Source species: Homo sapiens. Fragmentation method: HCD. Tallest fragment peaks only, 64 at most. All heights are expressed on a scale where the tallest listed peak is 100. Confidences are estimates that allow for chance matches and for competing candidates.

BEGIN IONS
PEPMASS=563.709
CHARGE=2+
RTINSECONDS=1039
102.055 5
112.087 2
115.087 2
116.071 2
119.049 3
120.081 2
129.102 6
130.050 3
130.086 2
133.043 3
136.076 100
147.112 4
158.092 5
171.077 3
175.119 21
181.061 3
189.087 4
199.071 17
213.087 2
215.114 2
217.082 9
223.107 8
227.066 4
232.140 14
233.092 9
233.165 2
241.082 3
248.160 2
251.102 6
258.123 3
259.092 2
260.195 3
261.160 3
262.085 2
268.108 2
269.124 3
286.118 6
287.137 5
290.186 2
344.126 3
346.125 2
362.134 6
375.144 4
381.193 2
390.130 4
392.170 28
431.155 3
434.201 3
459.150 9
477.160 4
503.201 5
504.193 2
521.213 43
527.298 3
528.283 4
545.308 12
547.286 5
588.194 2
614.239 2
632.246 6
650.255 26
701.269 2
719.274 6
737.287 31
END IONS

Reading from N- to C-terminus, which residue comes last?
Arginine, i.e. R.

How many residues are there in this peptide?
The peptide is 9 residues long.

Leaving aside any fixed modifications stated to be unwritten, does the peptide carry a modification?
Yes, list cyclisation to pyroglutamate on the N-terminus and carbamidomethylation on C7.

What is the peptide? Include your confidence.
[Gln->pyro-Glu]-QDYSEEC[Carbamidomethyl]GR
How sure: near certain

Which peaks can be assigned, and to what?
102.055 is imm. E | 112.087 is imm. R-17 | 133.043 is imm. C(cam) | 136.076 is imm. Y | 158.092 is y1-17 | 175.119 is y1 | 189.087 is int SE-28 | 199.071 is a2 | 215.114 is y2-17 | 217.082 is int SE | 223.107 is int YS-28 | 227.066 is b2 | 232.140 is y2 | 233.092 is int YS-18 | 241.082 is int EE-18 | 251.102 is int YS | 259.092 is int EE | 346.125 is int SEE | 362.134 is a3 | 375.144 is y3-17 | 390.130 is b3 | 392.170 is y3 | 459.150 is b4-18 | 477.160 is b4 | 503.201 is y4-18 | 521.213 is y4 | 588.194 is b5-18 | 632.246 is y5-18 | 650.255 is y5 | 719.274 is y6-18 | 737.287 is y6

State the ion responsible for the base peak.
The signal at m/z 136.076 corresponds to imm. Y, namely the immonium ion of tyrosine.

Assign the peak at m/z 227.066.
The ion b2 accounts for m/z 227.066: the first 2 residues (QD), charge 1+.

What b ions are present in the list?
b2, b3 and b4.

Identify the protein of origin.
Phostensin (PPP1R18, Q6NYC8), residues 270 to 278.